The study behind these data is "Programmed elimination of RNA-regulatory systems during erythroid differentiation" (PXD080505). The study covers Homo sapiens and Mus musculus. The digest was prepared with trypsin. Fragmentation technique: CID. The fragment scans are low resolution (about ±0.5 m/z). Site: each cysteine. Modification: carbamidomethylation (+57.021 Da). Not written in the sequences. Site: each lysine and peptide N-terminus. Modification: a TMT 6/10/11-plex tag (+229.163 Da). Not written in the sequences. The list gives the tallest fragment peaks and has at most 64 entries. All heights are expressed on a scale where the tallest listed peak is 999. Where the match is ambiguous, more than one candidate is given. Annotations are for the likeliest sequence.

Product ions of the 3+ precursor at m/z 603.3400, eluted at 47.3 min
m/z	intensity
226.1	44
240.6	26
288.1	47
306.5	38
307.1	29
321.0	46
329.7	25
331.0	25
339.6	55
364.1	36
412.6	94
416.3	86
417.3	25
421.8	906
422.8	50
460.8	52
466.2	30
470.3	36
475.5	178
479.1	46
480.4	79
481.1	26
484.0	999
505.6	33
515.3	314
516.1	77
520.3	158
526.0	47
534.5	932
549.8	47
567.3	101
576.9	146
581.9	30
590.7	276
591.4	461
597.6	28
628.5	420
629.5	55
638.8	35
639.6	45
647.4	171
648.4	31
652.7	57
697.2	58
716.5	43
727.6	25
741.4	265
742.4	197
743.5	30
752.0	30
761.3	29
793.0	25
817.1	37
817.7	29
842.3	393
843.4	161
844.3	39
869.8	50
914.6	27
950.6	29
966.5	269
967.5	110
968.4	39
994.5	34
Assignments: 288.1 y2 +LR, 416.3 y3 +Q, 515.3 y4 +V, 628.5 y5 +I, 741.4 y6 +L, 966.5 y8 +PQ, 484.0 y8(2+), 480.4 b2 +IH, 842.3 b5 +CSD, 421.8 b5(2+), 470.3 b6(2+) +P, 534.5 b7(2+) +Q, 590.7 b8(2+) +L, 647.4 b9(2+) +I, 417.3 y3 13C, 516.1 y4 13C, 629.5 y5 13C, 843.4 b5 13C, 967.5 y8 13C
Interpretation: IHCSDPQLIVQLR
Estimated confidence: 0.99
Other contenders: nothing close
PTMs: only the fixed ones | Calculated monoisotopic mass: 1806.9977 Da | Precursor error: +0.2 ppm | Bond coverage: 8 of 12 | Species: Mus musculus | Observed mass: 1806.998 Da